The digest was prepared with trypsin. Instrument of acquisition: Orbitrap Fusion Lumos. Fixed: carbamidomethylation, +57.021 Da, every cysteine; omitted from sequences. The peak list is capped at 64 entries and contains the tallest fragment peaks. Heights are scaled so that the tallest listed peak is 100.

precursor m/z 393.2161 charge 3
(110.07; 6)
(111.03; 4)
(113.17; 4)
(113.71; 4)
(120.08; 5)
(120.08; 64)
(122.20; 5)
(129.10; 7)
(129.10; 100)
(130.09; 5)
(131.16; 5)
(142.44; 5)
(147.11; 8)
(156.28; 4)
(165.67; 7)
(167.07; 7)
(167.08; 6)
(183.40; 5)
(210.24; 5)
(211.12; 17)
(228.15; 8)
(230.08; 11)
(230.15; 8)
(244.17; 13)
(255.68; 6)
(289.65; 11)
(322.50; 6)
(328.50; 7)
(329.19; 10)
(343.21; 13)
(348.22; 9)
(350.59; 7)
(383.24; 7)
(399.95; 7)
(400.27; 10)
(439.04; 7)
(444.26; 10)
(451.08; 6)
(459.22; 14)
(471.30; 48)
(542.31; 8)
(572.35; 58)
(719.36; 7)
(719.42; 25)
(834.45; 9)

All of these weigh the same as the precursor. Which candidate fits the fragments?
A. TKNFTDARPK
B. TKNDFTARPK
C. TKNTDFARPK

TKNDFTARPK, candidate B. b and y ions with a match: 6 for A, 9 for B and 6 for C.

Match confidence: secure, 99%
Ion assignments: 147.11 is y_1, 244.17 is y_2, 400.27 is y_3, 471.30 is y_4, 572.35 is y_5, 719.42 is y_6, 834.45 is y_7, 230.15 is b_2, 459.22 is b_4, 129.10 is y_1-H2O, 130.09 is y_1-NH3, 383.24 is y_3-NH3, 228.15 is int. AR, 230.08 is int. ND, 329.19 is int. TAR, 120.08 is immonium F